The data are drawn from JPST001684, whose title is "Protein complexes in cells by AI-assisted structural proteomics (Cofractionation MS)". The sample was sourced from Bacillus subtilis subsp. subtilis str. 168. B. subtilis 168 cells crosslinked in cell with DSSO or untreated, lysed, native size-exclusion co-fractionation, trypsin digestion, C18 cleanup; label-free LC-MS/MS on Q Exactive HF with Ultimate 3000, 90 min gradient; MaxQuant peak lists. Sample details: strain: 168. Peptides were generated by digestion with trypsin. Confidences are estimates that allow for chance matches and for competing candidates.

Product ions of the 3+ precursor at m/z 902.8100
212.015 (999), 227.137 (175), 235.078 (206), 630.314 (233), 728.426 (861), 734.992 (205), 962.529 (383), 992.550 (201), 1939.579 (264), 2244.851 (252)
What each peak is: 630.31: b7+; 728.43: y7+; 962.53: y9+
Peptide matches:
1) TAVGTAELGVSQETISSLYAPVTVGQK (0.60)
2) other (0.40)
Observed mass: 2705.408 Da